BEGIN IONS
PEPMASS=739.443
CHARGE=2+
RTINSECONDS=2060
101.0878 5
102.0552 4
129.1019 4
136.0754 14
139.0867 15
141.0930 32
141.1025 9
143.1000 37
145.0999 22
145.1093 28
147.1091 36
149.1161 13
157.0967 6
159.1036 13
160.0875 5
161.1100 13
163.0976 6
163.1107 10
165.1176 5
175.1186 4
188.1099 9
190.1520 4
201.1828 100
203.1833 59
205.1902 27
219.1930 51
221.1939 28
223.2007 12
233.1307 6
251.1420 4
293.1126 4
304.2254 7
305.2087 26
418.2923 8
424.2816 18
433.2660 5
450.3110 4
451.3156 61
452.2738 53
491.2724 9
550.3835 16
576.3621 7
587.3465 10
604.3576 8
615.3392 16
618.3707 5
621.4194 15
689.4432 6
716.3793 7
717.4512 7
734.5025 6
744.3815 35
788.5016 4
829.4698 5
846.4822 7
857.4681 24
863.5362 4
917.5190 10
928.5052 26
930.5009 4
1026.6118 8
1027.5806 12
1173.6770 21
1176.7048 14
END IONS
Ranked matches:
  [iTRAQ8plex]-FYELAVK[iTRAQ8plex]: 99%
Formula: C57[13C]14H112N14[15N]2O17; Intensity explained: 34%; Backbone bonds with an ion: 6 of 6; From protein: Creatininase (MAE_52630, B0JY47); Position in protein: 229-235; Organism: Microcystis aeruginosa; Residues the ladder does not order: none
Assignments: {"imm(E)": 102.0552, "imm(Y)": 136.0754, "whole tag": 305.2087, "a1": 424.2816, "y1": 451.3156, "b1": 452.2738, "y2": 550.3835, "a2": 587.3465, "b2": 615.3392, "y3": 621.4194, "a3": 716.3793, "y4": 734.5025, "b3": 744.3815, "a4": 829.4698, "b4": 857.4681, "y5": 863.5362, "b5": 928.5052, "y6": 1026.6118, "b6": 1027.5806}

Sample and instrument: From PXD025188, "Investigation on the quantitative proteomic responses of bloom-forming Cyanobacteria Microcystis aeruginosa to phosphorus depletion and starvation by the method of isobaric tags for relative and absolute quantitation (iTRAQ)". The origin of the sample is Microcystis aeruginosa. Sample conditions: strain: FACHB-905; material: cells; medium: BG-11 with varied phosphorus; time: 7 days; mixed conditions: phosphorus 5.4 mg/L (2 replicates), 0.054 mg/L (3 replicates), 0 mg/L (3 replicates); fraction: SCX fraction 7. Proteins were digested with trypsin. Fragmentation by HCD; spectra measured on Q Exactive HF.